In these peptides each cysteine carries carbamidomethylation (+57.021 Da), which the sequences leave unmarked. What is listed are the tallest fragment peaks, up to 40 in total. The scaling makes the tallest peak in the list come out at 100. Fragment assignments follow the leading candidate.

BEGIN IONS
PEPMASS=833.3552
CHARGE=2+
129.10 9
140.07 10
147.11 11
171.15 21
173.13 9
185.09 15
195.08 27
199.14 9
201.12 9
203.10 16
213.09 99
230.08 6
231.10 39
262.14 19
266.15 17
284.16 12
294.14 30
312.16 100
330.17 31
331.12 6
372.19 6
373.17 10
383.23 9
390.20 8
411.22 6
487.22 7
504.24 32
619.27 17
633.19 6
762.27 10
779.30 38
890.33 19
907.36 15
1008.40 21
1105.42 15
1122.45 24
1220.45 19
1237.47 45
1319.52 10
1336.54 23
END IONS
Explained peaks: 147.11 -> y(1) +K, 262.14 -> y(2) +D, 390.20 -> y(3) +Q, 504.24 -> y(4) +N, 779.30 -> y(6) +CD, 907.36 -> y(7) +Q, 1008.40 -> y(8) +T, 1122.45 -> y(9) +N, 1237.47 -> y(10) +D, 1336.54 -> y(11) +V, 231.10 -> b(2) +ET, 330.17 -> b(3) +V, 129.10 -> y(1)-18, 372.19 -> y(3)-18, 373.17 -> y(3)-17, 487.22 -> y(4)-17, 762.27 -> y(6)-17, 890.33 -> y(7)-17, 1105.42 -> y(9)-17, 1220.45 -> y(10)-17, 1319.52 -> y(11)-17, 213.09 -> b(2)-18, 312.16 -> b(3)-18, 411.22 -> b(4)-18, 203.10 -> a(2), 171.15 -> int VV-28, 173.13 -> int TV-28, 199.14 -> int VV, 201.12 -> int TV, 230.08 -> int DN, 331.12 -> int DNT
What it could be:
- ETVVDNTQCDNQDK (99%)
Theoretical neutral mass: 1664.6948 Da | Mass error: +0.6 ppm | Explained intensity: 83% | Backbone bonds with an ion: 11 of 13 | Protein: Titin (LOC118268606, A0A9R0F4H9) | Protein positions: 603-616 | Order not shown by the fragments: E1-T2, C9-D10

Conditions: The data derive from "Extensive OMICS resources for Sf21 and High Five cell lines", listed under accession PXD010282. Species in the dataset: Spodoptera frugiperda and Trichoplusia ni. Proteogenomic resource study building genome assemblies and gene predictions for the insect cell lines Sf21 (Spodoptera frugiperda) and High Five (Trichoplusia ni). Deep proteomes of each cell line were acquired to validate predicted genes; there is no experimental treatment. Recorded for this sample: strain: Sf21; material: cells; extract: tryptic peptides, high pH reversed-phase prefractionated; method: MaxQuant Andromeda peak list, HCD FTMS. Peptides were produced with trypsin as the protease. Fragments with a clear isotope pattern were recalculated as singly charged ions.